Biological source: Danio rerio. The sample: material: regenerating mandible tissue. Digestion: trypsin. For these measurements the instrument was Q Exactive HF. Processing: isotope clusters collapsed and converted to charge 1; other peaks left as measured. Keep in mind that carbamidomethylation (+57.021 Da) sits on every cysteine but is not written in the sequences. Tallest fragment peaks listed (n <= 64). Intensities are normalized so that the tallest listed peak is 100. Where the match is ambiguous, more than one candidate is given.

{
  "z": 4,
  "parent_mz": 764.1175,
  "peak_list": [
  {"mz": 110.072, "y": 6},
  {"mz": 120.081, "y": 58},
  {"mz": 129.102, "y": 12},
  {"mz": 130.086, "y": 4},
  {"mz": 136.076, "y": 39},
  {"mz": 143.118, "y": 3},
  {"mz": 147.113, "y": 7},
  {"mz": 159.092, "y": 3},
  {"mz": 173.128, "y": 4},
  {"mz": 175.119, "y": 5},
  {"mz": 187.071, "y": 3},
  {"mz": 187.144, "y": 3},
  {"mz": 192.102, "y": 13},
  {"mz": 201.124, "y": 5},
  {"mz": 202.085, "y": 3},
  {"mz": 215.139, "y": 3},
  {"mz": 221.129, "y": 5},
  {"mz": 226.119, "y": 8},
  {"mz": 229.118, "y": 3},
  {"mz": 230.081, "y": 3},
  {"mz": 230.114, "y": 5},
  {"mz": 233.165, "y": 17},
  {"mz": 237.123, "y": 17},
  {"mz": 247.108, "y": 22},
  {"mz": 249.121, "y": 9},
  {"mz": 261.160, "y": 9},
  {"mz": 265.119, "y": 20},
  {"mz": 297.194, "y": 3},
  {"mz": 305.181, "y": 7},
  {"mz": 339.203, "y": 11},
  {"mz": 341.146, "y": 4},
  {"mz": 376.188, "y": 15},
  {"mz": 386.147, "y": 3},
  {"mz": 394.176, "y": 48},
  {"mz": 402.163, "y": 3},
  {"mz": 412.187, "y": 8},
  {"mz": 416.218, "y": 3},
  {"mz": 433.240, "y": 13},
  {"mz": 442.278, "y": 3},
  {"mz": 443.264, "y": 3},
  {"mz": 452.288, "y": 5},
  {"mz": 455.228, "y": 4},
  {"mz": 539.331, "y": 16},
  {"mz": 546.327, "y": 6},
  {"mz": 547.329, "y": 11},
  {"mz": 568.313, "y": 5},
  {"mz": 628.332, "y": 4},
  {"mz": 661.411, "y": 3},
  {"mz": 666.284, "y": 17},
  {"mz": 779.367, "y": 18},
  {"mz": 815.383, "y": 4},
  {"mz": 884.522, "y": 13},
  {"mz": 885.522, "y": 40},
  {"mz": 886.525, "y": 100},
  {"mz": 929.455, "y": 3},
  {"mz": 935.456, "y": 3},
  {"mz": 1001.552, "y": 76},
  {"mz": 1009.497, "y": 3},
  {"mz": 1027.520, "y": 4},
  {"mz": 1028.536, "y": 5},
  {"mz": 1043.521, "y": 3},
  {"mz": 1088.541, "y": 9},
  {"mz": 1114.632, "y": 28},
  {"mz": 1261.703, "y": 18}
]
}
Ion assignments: y_1 = 175.12, y_4 = 442.28, y_5 = 539.33, y_7²⁺ = 416.22, b_5 = 402.16, imm F = 120.08, imm Y = 136.08
Possible peptides:
* SGDAAIVEMIPGKPM(+15.99)CVESFSEYPPLGR (very low)
* SGDAAIVEM(+15.99)IPGKPMCVESFSEYPPLGR (very low)
Same sequence; the site is what is uncertain.
Neutral mass: 3052.441 Da